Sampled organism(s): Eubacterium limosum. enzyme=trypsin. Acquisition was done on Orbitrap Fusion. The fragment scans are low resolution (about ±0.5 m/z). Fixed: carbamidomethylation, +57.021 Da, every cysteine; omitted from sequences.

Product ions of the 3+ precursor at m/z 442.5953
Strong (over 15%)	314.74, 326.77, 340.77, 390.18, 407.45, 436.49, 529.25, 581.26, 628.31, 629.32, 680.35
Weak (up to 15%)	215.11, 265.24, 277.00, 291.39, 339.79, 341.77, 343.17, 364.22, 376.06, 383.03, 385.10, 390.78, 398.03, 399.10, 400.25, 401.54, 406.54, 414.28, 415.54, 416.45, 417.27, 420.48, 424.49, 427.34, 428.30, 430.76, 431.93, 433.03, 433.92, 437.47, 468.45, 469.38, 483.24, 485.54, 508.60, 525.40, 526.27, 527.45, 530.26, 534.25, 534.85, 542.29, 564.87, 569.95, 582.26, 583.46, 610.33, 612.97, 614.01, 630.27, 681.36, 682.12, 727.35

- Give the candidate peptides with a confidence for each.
  EIDKIVVDAPVK
How sure: 0.99

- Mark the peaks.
  340.77 (b6-H2O^2), 628.31 (y6), 314.74 (y6^2), 581.26 (b5-H2O or b11-H2O^2), 529.25 (y5), 680.35 (b6-H2O), 390.18 (b7-H2O^2), 629.32 (y6 isotope), 681.36 (b6-H2O isotope), 530.26 (y5 isotope), 414.28 (y4), 343.17 (y3), 215.11 (a2), 727.35 (y7)